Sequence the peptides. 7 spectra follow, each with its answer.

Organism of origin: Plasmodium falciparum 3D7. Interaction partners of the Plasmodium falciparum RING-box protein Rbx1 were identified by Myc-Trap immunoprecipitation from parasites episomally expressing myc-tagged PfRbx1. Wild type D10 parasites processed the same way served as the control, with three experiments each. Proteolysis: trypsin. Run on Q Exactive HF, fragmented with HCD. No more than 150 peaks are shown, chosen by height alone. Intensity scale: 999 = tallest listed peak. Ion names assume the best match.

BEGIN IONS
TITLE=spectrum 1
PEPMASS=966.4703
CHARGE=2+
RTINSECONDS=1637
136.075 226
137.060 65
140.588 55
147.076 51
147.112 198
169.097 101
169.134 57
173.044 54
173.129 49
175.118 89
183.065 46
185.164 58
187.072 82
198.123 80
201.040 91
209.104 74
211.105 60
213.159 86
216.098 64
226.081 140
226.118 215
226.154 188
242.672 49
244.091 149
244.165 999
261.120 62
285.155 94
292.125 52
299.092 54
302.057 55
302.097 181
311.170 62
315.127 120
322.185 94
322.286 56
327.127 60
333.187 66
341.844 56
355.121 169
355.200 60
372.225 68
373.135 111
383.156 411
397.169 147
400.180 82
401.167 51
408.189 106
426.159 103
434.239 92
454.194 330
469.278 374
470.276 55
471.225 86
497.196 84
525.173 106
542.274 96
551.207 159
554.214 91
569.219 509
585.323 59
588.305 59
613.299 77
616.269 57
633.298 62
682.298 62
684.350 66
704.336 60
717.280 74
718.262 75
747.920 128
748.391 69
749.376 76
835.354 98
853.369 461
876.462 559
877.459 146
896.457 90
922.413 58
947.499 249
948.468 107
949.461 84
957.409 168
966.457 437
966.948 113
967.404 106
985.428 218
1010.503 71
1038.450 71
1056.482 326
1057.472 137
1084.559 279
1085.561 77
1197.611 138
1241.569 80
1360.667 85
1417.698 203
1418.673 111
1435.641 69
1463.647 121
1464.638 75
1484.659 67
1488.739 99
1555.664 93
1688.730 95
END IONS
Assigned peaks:
mz,ion
147.112,y1 +K
244.165,y2 +P
372.225,y3 +Q
469.278,y4 +P
876.462,y7 +PYF
947.499,y8 +A
1084.559,y9 +H
1417.698,y12 +GYI
1488.739,y13 +A
244.091,b2 +EN
373.135,b3 +E
985.428,b9
1056.482,b10 +A
1463.647,b13 +PYF
226.154,y2-H2O
355.200,y3-NH3
226.081,b2-H2O
355.121,b3-H2O
426.159,b4-H2O
497.196,b5-H2O
554.214,b6-H2O
717.280,b7-H2O
718.262,b7-NH3
1038.450,b10-H2O
216.098,a2
315.127,int(NEA)
322.185,int(IHA)
408.189,int(PYF)
633.298,int(PYFPQ)
136.075,Y immonium
877.459,y7 M+1
1085.561,y9 M+1
1464.638,b13 M+1
Top candidate: ENEAAGYIHAPYFPQPK [firm, 99%]
Precursor error: +2.4 ppm
Matched intensity: 44%
Bonds covered: 11 of 16

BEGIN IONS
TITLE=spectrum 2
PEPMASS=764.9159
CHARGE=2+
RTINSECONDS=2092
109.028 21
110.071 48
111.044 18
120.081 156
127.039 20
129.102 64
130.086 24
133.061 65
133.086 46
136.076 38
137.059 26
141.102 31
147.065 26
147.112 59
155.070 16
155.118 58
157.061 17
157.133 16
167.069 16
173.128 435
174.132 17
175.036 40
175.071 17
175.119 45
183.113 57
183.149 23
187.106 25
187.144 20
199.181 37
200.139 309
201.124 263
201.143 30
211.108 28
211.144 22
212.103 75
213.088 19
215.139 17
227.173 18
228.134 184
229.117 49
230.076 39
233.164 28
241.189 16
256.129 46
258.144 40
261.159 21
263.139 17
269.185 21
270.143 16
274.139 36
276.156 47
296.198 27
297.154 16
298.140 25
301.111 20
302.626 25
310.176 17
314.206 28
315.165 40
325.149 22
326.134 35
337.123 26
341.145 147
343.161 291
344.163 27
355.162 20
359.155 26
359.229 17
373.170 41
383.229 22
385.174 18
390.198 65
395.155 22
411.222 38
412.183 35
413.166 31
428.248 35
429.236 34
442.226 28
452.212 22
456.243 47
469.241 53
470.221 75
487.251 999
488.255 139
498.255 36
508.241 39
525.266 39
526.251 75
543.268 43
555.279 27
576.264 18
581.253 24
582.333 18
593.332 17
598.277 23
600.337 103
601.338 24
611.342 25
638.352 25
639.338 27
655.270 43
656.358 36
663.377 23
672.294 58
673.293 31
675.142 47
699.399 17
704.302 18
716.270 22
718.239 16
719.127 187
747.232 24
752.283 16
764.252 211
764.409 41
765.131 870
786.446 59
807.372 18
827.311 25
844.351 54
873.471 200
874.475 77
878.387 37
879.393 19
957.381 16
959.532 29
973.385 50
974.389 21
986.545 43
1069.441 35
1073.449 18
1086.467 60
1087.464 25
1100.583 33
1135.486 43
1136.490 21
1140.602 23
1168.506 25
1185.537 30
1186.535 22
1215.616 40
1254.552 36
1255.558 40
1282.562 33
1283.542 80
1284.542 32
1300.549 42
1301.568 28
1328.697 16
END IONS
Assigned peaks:
mz,ion
147.112,y1 +K
276.156,y2 +E
390.198,y3 +N
487.251,y4 +P
600.337,y5 +I
699.399,y6 +V
786.446,y7 +S
873.471,y8 +S
986.545,y9 +I
1100.583,y10 +N
1215.616,y11 +D
1328.697,y12 +L
201.124,b2 +SI
314.206,b3 +L
429.236,b4 +D
543.268,b5 +N
656.358,b6 +I
129.102,y1-H2O
130.086,y1-NH3
258.144,y2-H2O
373.170,y3-NH3
469.241,y4-H2O
470.221,y4-NH3
582.333,y5-H2O
183.113,b2-H2O
296.198,b3-H2O
411.222,b4-H2O
525.266,b5-H2O
526.251,b5-NH3
638.352,b6-H2O
639.338,b6-NH3
173.128,a2
157.061,int(SS-H2O)
175.071,int(SS)
183.149,int(IP-CO)
187.106,int(SV)
199.181,int(IL-CO)
200.139,int(NI-CO)
211.144,int(IP)
212.103,int(PN)
227.173,int(IL)
228.134,int(NI)
229.117,int(LD)
230.076,int(DN)
256.129,int(SSV-H2O)
274.139,int(SSV)
297.154,int(NIS-H2O)
315.165,int(NIS)
341.145,int(PNE)
343.161,int(LDN)
456.243,int(ILDN)
174.132,a2 M+1
201.143,int(NI-CO) M+1
344.163,int(LDN) M+1
488.255,y4 M+1
601.338,y5 M+1
874.475,y8 M+1
Top candidate: SILDNISSVIPNEK [firm, 99%]
Precursor error: +1.8 ppm
Matched intensity: 55%
Bonds covered: 12 of 13

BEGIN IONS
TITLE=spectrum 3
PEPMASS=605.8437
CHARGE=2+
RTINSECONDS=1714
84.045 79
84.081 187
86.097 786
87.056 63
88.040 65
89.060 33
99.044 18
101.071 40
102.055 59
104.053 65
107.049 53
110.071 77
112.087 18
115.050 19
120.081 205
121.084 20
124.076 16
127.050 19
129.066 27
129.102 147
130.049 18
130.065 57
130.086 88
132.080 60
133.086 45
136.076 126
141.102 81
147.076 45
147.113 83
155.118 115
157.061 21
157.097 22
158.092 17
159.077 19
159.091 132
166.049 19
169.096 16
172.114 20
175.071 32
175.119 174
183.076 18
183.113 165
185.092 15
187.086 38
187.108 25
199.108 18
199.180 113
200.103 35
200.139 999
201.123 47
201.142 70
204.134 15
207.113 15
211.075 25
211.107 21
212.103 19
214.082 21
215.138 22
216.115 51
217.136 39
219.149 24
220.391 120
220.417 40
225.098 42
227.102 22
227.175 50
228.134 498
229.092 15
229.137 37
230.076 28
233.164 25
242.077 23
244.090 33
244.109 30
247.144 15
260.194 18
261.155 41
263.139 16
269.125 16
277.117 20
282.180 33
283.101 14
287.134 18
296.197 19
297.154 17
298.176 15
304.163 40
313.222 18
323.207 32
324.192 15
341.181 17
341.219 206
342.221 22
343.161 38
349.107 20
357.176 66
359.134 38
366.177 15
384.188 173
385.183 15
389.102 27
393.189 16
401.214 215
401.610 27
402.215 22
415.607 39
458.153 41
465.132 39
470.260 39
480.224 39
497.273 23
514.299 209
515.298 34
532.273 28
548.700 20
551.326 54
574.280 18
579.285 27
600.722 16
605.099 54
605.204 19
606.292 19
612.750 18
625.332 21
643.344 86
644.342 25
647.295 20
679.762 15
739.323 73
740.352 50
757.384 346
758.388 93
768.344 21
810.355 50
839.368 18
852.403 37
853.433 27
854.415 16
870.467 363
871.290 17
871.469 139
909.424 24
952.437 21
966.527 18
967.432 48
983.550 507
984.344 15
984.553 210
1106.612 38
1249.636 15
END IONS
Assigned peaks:
mz,ion
175.119,y1 +R
304.163,y2 +E
401.214,y3 +P
514.299,y4 +L
643.344,y5 +E
757.384,y6 +N
870.467,y7 +L
983.550,y8 +L
228.134,b2 +NI
341.219,b3 +L
158.092,y1-NH3
287.134,y2-NH3
384.188,y3-NH3
497.273,y4-NH3
625.332,y5-H2O
740.352,y6-NH3
966.527,y8-NH3
211.107,b2-NH3
323.207,b3-H2O
324.192,b3-NH3
87.056,a1
200.139,a2
313.222,a3
199.108,int(PE-CO)
199.180,int(IL-CO)
227.102,int(PE)
227.175,int(IL)
357.176,int(LNE)
470.260,int(LLNE)
84.045,E-H2O immonium
86.097,L/I immonium
102.055,E immonium
112.087,R-NH3 immonium
201.142,a2 M+1
229.137,b2 M+1
342.221,b3 M+1
402.215,y3 M+1
515.298,y4 M+1
644.342,y5 M+1
758.388,y6 M+1
871.469,y7 M+1
984.553,y8 M+1
Top candidate: NILLNELPER [firm, 99%]
Precursor error: +0.9 ppm
Matched intensity: 59%
Bonds covered: 8 of 9

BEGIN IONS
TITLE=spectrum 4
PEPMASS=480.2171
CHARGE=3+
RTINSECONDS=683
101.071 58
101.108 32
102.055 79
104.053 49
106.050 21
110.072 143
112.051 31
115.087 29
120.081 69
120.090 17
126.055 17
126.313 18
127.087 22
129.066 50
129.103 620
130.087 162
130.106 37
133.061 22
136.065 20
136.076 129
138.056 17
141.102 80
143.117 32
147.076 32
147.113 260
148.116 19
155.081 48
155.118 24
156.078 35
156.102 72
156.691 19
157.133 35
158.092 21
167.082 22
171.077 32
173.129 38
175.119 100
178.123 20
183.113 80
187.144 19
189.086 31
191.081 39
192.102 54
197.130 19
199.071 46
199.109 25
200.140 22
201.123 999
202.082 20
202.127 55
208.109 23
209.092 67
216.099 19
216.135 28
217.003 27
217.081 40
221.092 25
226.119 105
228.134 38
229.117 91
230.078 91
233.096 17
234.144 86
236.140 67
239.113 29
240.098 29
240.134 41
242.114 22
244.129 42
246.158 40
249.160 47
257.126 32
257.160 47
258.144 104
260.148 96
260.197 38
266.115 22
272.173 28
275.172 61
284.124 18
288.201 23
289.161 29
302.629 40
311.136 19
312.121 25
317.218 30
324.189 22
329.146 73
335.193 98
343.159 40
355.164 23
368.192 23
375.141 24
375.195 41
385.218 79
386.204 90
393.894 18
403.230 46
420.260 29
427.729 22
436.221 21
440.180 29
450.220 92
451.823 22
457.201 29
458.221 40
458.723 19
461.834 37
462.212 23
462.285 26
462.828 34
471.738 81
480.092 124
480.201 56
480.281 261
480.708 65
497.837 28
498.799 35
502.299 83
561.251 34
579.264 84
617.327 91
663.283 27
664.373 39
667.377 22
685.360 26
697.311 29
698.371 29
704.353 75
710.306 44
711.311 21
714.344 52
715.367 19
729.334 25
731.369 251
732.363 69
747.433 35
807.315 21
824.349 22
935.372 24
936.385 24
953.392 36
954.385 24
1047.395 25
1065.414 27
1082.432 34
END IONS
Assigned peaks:
mz,ion
147.113,y1 +K
234.144,y2 +S
335.193,y3 +T
450.220,y4 +D
579.264,y5 +E
710.306,y6 +M
824.349,y7 +N
953.392,y8 +E
1082.432,y9 +E
663.283,y11 2+ +DK
229.117,b2 +ID
729.334,b6
129.103,y1-H2O
130.087,y1-NH3
216.135,y2-H2O
561.251,y5-H2O
807.315,y7-NH3
935.372,y8-H2O
1065.414,y9-NH3
201.123,a2
101.108,K immonium
102.055,E immonium
104.053,M immonium
130.106,y1-H2O M+1
148.116,y1 M+1
202.127,a2 M+1
711.311,y6 M+1
Top candidate: IDKEENMEDTSK [firm, 99%]
Precursor error: +0.1 ppm
Matched intensity: 37%
Bonds covered: 11 of 11

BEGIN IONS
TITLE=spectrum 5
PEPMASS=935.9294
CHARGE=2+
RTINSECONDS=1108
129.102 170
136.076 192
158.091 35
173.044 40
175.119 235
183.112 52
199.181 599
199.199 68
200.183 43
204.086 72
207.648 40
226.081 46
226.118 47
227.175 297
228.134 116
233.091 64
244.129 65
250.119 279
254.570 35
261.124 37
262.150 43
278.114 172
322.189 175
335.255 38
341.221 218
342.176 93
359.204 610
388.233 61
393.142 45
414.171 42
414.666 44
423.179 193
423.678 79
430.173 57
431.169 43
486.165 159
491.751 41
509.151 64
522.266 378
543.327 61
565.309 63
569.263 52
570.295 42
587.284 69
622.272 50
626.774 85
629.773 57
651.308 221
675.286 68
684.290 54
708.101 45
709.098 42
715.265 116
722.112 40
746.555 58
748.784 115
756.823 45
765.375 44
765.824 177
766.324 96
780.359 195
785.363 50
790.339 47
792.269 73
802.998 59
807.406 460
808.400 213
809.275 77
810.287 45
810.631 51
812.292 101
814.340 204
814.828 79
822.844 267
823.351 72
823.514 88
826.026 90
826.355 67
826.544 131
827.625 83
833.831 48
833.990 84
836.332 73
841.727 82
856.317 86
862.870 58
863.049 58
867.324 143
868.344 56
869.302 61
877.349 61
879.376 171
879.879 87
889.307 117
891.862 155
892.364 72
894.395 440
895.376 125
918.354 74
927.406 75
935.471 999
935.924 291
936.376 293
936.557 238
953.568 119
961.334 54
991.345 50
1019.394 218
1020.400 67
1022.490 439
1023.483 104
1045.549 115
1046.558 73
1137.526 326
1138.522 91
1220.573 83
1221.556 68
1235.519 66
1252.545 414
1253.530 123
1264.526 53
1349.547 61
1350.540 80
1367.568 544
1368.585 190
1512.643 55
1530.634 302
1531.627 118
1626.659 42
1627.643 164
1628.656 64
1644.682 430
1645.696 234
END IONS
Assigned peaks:
mz,ion
175.119,y1 +R
262.150,y2 +S
359.204,y3 +P
522.266,y4 +Y
651.308,y5 +E
780.359,y6 +E
894.395,y7 +N
1022.490,y8 +K
1137.526,y9 +D
569.263,y9 2+
1252.545,y10 +D
626.774,y10 2+
1367.568,y11 +D
684.290,y11 2+
1530.634,y12 +Y
765.824,y12 2+
1644.682,y13 +N
822.844,y13 2+
879.376,y14 2+ +I
227.175,b2 +II
341.221,b3 +N
1512.643,b12
756.823,b12 2+
158.091,y1-NH3
342.176,y3-NH3
1235.519,y10-NH3
1349.547,y11-H2O
1350.540,y11-NH3
1626.659,y13-H2O
1627.643,y13-NH3
199.181,a2
927.406,precursor-NH3 2+
935.924,precursor 2+
228.134,int(IN)
244.129,int(DK)
250.119,int(NY-CO)
261.124,int(YP)
278.114,int(NY)
393.142,int(NYD)
509.151,int(YDDD)
136.076,Y immonium
200.183,a2 M+1
766.324,y12 2+ M+1
823.351,y13 2+ M+1
879.879,y14 2+ M+1
1138.522,y9 M+1
1531.627,y12 M+1
1628.656,y13-NH3 M+1
1645.696,y13 M+1
Top candidate: IINYDDDKNEEYPSR [firm, 99%]
Precursor error: +3.3 ppm
Matched intensity: 52%
Bonds covered: 14 of 14

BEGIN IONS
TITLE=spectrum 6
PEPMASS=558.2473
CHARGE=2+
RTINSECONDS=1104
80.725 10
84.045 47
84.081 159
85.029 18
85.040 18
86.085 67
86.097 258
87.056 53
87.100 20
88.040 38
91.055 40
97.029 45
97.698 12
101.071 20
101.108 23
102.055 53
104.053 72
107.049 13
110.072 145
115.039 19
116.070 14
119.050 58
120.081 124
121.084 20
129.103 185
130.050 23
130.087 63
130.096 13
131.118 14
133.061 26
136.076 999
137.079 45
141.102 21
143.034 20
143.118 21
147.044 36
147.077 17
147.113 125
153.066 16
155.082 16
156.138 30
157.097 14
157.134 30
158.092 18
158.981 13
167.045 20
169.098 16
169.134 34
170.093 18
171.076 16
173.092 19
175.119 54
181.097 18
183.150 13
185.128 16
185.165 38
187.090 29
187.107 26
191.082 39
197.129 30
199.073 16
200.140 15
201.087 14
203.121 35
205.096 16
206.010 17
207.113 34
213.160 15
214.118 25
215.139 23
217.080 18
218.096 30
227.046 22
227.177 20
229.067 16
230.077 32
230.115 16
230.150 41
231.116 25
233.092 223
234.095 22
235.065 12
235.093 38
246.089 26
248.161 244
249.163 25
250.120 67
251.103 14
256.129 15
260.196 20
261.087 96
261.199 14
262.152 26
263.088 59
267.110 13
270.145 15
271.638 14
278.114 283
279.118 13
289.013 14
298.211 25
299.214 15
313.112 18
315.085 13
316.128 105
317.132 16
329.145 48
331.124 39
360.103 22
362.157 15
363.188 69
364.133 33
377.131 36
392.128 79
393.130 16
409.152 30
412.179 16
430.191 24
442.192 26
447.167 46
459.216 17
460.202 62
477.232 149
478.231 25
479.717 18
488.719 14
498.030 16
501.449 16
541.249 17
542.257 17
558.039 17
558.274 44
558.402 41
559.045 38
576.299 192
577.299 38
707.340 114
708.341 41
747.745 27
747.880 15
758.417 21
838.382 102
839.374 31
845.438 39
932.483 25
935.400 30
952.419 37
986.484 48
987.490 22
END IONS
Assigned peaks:
mz,ion
147.113,y1 +K
248.161,y2 +T
363.188,y3 +D
477.232,y4 +N
576.299,y5 +V
707.340,y6 +M
838.382,y7 +M
952.419,y8 +N
278.114,b2 +YN
409.152,b3 +M
129.103,y1-H2O
130.087,y1-NH3
230.150,y2-H2O
459.216,y4-H2O
460.202,y4-NH3
230.115,y4-H2O 2+
935.400,y8-NH3
261.087,b2-NH3
392.128,b3-NH3
250.120,a2
199.073,int(DT-H2O)
203.121,int(MV-CO)
214.118,int(VN)
217.080,int(DT)
218.096,int(NM-CO)
230.077,int(ND)
231.116,int(MV)
235.093,int(MM-CO)
246.089,int(NM)
263.088,int(MM)
313.112,int(NDT-H2O)
329.145,int(VND)
331.124,int(NDT)
362.157,int(MMV)
377.131,int(NMM)
430.191,int(VNDT)
84.081,K-NH3 immonium
87.056,N immonium
88.040,D immonium
101.108,K immonium
104.053,M immonium
136.076,Y immonium
137.079,Y immonium M+1
249.163,y2 M+1
279.118,b2 M+1
393.130,b3-NH3 M+1
478.231,y4 M+1
577.299,y5 M+1
708.341,y6 M+1
Top candidate: YNMMVNDTK [firm, 99%]
Precursor error: +1.2 ppm
Matched intensity: 57%
Bonds covered: 8 of 8

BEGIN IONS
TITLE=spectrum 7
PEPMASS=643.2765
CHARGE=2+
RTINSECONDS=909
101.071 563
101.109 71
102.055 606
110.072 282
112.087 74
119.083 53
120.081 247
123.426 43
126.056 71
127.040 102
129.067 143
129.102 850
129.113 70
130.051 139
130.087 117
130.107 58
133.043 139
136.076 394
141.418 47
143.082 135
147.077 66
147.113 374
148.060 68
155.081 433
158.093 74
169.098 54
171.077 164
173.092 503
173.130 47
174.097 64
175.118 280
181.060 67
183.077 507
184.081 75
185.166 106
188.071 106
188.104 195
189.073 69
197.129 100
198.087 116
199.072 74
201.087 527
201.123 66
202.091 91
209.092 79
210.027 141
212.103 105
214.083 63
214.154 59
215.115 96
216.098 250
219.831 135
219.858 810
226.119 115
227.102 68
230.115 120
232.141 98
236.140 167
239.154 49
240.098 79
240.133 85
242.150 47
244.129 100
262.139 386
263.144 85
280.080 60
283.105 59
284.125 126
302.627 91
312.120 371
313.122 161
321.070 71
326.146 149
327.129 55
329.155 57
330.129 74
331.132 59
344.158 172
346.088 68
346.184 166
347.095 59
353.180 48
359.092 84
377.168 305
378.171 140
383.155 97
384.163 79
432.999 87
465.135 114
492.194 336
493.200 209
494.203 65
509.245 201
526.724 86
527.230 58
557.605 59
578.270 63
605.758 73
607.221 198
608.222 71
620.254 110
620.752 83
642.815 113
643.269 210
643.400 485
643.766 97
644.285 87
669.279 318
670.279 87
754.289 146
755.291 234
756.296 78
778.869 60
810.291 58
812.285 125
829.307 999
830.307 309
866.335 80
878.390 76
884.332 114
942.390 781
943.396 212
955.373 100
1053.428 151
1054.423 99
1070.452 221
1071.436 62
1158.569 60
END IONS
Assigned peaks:
mz,ion
175.118,y1 +R
232.141,y2 +G
346.184,y3 +N
509.245,y4 +Y
669.279,y5 +C[+57.0215]
829.307,y6 +C[+57.0215]
942.390,y7 +I
1070.452,y8 +Q
216.098,b2 +NT
344.158,b3 +Q
158.093,y1-NH3
215.115,y2-NH3
329.155,y3-NH3
812.285,y6-NH3
1053.428,y8-NH3
198.087,b2-H2O
199.072,b2-NH3
326.146,b3-H2O
327.129,b3-NH3
188.104,a2
101.071,Q immonium
112.087,R-NH3 immonium
129.113,R immonium
133.043,C(cam) immonium
136.076,Y immonium
670.279,y5 M+1
830.307,y6 M+1
943.396,y7 M+1
1054.423,y8-NH3 M+1
Top candidate: NTQIC[+57.0215]C[+57.0215]YNGR [firm, 99%]
Precursor error: +3.5 ppm
Matched intensity: 31%
Bonds covered: 8 of 9